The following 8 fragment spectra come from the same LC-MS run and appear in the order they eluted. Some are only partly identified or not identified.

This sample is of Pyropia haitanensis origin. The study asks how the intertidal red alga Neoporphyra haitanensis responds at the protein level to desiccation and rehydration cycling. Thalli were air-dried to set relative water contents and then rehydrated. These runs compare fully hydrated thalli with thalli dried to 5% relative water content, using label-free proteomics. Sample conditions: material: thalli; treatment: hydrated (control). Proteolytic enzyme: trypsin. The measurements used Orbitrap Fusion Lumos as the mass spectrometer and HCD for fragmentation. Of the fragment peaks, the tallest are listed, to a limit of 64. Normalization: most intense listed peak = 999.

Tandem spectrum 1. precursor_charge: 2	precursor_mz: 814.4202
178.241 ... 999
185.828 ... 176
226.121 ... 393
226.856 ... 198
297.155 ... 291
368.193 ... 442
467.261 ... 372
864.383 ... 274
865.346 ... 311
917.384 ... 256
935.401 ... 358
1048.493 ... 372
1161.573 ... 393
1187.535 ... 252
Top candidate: PQAAVIIAGDQSSQDK - 0.90
Explained peaks:
* 368.193 = b4
* 1161.573 = y11
* 226.121 = b2
* 467.261 = b5
* 1048.493 = y10
* 935.401 = y9
* 297.155 = b3
* 864.383 = y8
* 917.384 = y9-H2O

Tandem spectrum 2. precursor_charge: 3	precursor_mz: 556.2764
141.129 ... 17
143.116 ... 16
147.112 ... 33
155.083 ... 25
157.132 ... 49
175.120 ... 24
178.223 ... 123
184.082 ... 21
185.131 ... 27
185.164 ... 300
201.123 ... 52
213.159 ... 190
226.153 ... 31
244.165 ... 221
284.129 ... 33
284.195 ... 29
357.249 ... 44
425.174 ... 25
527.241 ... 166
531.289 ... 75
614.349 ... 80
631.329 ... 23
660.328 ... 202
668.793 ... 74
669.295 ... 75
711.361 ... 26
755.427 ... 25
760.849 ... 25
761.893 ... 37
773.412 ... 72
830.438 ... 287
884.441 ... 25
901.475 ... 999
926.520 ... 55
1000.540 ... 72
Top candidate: SGFNAPEAIKPADIAK plus a calcium ion in place of two protons (+37.947 Da), site not determined - 0.35; other - 0.65
Explained peaks:
* 527.241 = b10 2+
* 614.349 = y6
* 669.295 = b13 2+ isotope
* 668.793 = b13 2+
* 201.123 = y2-NH3
* 761.893 = y14 2+
* 147.112 = y1
* 760.849 = b15 2+
* 631.329 = y12 2+

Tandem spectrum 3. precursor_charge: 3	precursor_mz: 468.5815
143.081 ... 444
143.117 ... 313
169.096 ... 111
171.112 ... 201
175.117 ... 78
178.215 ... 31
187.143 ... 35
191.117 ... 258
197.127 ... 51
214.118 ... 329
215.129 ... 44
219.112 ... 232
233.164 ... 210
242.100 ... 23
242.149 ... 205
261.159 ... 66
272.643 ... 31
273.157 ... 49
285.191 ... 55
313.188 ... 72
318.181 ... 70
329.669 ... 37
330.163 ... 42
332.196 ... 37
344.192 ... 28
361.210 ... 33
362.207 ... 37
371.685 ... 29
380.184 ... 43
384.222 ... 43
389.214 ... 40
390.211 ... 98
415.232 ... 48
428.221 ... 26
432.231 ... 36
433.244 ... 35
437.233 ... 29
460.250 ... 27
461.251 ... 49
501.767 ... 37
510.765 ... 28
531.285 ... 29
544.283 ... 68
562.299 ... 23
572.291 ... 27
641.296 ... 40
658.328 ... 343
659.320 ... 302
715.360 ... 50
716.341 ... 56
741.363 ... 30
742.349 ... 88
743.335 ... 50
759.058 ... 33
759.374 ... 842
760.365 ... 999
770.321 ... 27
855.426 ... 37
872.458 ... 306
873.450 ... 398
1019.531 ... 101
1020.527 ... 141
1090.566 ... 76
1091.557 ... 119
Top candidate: AAAVAFITN[Ammonia-loss]TASQR - 0.75; other - 0.25
Explained peaks:
* 760.365 = y7
* 143.081 = b2
* 873.450 = y8
* 658.328 = y13-NH3 2+
* 214.118 = b3
* 659.320 = y6
* 1020.527 = y9
* 1091.557 = y10
* 390.211 = y3
* 742.349 = y7-H2O
* 175.117 = y1
* 313.188 = b4
* 318.181 = int VAF
* 544.283 = y5-H2O
* 261.159 = int FI
* 743.335 = y7-NH3
* 461.251 = y4
* 384.222 = b5
* 330.163 = y6 2+
* 641.296 = y6-H2O
* 501.767 = y9-H2O 2+
* 855.426 = y8-H2O
* 272.643 = y5-H2O 2+
* 371.685 = y7-H2O 2+
* 437.233 = y8 2+
* 531.285 = b6
* 510.765 = y9 2+
* 428.221 = y8-H2O 2+
* 562.299 = y5

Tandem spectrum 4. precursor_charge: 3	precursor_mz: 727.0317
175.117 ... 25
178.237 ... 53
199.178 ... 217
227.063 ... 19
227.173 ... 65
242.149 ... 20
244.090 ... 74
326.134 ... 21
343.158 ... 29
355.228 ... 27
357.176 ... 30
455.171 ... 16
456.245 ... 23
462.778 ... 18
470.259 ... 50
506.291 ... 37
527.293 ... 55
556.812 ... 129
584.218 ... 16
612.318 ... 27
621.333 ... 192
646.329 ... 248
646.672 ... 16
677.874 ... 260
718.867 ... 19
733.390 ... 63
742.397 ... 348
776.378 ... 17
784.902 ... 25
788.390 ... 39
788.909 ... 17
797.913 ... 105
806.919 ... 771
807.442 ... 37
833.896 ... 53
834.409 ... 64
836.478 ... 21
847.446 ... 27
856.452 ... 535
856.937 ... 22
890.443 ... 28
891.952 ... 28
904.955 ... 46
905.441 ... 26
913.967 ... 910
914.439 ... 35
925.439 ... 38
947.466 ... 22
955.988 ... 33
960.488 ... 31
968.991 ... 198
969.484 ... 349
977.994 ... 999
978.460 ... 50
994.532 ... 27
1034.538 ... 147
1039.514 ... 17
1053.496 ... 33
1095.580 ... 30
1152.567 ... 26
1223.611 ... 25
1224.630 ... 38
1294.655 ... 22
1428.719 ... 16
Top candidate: IGQTLN[Deamidated]DAAAAVQHGAAELGDR - 0.90
Explained peaks:
* 833.896 = y17 2+
* 788.390 = y8
* 925.439 = y9
* 1053.496 = y10
* 357.176 = y7-H2O 2+
* 890.443 = y18 2+
* 612.318 = y12 2+
* 1152.567 = y11
* 175.117 = y1
* 1223.611 = y12
* 1294.655 = y13
* 718.867 = y15 2+
* 776.378 = y16 2+

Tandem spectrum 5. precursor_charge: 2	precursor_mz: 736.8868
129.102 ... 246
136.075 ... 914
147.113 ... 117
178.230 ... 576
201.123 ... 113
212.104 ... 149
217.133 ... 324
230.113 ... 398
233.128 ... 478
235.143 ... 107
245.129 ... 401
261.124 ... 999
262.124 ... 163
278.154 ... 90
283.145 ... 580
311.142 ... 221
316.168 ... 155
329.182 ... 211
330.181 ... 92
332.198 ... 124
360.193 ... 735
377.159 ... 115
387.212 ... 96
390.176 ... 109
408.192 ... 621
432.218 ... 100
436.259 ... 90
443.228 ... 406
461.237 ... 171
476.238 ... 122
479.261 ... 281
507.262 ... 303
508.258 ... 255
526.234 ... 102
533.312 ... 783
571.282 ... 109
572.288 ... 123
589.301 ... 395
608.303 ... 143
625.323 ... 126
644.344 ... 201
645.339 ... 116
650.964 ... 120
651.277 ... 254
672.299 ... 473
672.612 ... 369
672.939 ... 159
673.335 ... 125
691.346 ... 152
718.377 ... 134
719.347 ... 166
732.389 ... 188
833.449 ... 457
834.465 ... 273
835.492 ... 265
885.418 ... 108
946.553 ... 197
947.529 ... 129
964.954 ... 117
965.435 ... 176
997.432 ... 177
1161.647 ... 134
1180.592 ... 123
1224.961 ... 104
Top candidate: YFNTLTAQPAFAK as its M+1 isotope - 0.99
Explained peaks:
* 136.075 = imm. Y
* 533.312 = y5
* 283.145 = a2
* 833.449 = y8
* 311.142 = b2
* 329.182 = int NTL
* 644.344 = y6-NH3
* 946.553 = y9
* 316.168 = int PAF
* 1161.647 = y11
* 147.113 = y1
* 201.123 = y2-NH3
* 526.234 = b4
* 436.259 = y4

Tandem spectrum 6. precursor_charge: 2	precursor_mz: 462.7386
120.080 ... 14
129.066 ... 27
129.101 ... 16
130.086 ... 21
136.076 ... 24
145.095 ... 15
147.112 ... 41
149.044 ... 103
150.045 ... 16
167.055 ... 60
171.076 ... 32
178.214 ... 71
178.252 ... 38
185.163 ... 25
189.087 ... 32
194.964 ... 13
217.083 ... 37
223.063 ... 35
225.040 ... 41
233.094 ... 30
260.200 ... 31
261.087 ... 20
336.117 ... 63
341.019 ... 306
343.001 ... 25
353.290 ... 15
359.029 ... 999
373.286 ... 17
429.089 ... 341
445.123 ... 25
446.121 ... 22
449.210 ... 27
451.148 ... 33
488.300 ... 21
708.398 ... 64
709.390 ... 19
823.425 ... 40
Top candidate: TDGYDIIK - 0.90
Explained peaks:
* 708.398 = y6
* 147.112 = y1
* 823.425 = y7
* 217.083 = b2
* 189.087 = a2
* 260.200 = y2
* 136.076 = imm. Y
* 488.300 = y4
* 130.086 = y1-NH3
* 373.286 = y3
* 129.101 = y1-H2O

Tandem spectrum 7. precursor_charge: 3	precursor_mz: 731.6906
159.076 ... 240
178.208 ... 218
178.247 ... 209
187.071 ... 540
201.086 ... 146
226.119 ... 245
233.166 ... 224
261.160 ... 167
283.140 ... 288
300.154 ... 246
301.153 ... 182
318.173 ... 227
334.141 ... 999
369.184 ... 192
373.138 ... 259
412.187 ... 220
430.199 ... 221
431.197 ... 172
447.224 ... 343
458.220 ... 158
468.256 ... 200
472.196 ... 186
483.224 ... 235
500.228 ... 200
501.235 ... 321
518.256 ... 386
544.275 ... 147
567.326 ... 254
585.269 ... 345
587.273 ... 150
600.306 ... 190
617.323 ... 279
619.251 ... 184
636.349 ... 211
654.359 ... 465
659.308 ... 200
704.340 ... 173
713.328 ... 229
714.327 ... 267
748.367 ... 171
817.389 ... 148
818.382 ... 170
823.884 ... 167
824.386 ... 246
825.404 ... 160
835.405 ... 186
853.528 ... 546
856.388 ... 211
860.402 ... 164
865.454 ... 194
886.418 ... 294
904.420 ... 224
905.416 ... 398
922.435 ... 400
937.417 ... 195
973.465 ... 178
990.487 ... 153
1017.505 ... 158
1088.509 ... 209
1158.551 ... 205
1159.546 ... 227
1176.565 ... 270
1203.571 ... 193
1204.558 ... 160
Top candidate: GEFLSNTQLDALSS[Dehydrated]MVAEGNK - 0.25; GEFLSNTQLDALS[Dehydrated]SMVAEGNK - 0.25; GEFLSNTQLD[Dehydrated]ALSSMVAEGNK - 0.20; GEFLSNT[Dehydrated]QLDALSSMVAEGNK - 0.10; other - 0.20
Same sequence; the site is what is uncertain.
Explained peaks under the best match:
* 334.141 = b3
* 187.071 = b2
* 518.256 = y5
* 447.224 = b4
* 501.235 = y5-NH3
* 886.418 = y9-H2O
* 617.323 = y6
* 1176.565 = b11
* 300.154 = int LDA
* 159.076 = a2
* 318.173 = y3
* 1159.546 = b11-NH3
* 904.420 = y9
* 430.199 = y4-NH3
* 1088.509 = b10-NH3
* 1158.551 = b11-H2O
* 1203.571 = y12
* 600.306 = y6-NH3
* 301.153 = y3-NH3
* 973.465 = b9-NH3
* 431.197 = int MVAE
* 748.367 = y7
* 261.160 = y2
* 1017.505 = y10
* 990.487 = b9
* 817.389 = y8
* 201.086 = int AE

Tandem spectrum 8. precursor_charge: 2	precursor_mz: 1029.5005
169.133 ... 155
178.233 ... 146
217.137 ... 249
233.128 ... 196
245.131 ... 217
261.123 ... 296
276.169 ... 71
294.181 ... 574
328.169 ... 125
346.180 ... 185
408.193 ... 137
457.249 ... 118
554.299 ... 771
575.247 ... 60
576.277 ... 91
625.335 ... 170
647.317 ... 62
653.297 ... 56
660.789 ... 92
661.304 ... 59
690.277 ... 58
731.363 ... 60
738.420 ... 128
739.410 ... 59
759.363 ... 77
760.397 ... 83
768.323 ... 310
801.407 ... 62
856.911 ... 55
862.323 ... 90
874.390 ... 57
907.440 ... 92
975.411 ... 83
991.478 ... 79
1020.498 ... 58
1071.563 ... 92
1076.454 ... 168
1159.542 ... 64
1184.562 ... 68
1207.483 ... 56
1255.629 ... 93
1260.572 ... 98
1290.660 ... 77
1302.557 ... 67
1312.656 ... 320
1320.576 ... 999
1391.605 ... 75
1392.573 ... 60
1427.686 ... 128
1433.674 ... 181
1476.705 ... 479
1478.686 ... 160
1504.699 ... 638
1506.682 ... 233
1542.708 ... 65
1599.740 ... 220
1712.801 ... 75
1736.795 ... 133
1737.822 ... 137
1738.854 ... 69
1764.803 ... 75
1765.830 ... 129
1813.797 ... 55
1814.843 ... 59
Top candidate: LMTLGDDGPSPVDIAPYFK with a sodium ion in place of a proton (+21.982 Da); the site is not settled - 0.90
Explained peaks:
* 1320.576 = b13
* 554.299 = y4
* 1504.699 = b15
* 294.181 = y2
* 1476.705 = a15
* 1312.656 = y12
* 261.123 = int PY
* 217.137 = a2
* 1599.740 = y15
* 245.131 = b2
* 233.128 = int PY-CO
* 346.180 = b3
* 1433.674 = b14
* 625.335 = y5
* 408.193 = int PYF
* 1427.686 = y13
* 738.420 = y6
* 328.169 = b3-H2O
* 457.249 = y3
* 1255.629 = y11
* 907.440 = y17 2+
* 1071.563 = y9
* 1712.801 = y16
* 1764.803 = b17
* 276.169 = y2-H2O
* 1302.557 = b13-H2O
* 1542.708 = y14
* 1020.498 = parent-H2O 2+
* 856.911 = y16 2+